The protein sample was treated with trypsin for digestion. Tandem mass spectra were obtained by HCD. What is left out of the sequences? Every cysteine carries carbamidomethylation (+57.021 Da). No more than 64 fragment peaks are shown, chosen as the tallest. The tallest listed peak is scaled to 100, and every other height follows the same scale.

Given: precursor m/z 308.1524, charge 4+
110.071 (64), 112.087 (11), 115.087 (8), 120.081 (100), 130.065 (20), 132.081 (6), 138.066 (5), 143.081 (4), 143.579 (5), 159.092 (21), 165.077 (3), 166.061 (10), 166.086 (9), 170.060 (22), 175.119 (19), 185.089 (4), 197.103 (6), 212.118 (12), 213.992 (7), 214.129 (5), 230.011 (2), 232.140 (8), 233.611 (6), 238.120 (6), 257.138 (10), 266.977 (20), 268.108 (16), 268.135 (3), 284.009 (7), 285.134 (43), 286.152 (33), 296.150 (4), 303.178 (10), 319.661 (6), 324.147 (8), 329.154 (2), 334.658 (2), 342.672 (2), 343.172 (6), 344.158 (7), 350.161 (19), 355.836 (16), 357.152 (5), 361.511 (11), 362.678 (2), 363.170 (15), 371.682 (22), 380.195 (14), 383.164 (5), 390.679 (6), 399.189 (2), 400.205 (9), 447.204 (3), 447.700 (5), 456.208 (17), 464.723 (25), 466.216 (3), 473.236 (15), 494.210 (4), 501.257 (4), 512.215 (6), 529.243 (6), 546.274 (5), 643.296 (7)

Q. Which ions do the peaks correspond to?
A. 175.119 -> y(1) +R, 303.178 -> y(2) +Q, 380.195 -> y(6)²⁺, 473.236 -> y(7)²⁺ +W, 361.511 -> y(8)³⁺ +H, 285.134 -> b(2) +FH, 342.672 -> b(5)²⁺ +WGR, 286.152 -> y(2)-NH3, 143.579 -> y(2)-NH3²⁺, 343.172 -> y(5)-NH3²⁺, 371.682 -> y(6)-NH3²⁺, 464.723 -> y(7)-NH3²⁺, 257.138 -> a(2), 214.129 -> internal-GR, 296.150 -> internal-HW-CO, 324.147 -> internal-HW, 110.071 -> imm. H, 112.087 -> imm. R-NH3, 120.081 -> imm. F, 159.092 -> imm. W

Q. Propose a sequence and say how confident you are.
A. FHWGRENQR (very strong, 99%)

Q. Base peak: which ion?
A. Identity of m/z 120.081: imm. F - the immonium ion of phenylalanine.

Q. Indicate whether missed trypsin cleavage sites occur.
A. 1 missed, following R5.

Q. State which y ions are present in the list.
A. y1, y2, y6, y7 and y8.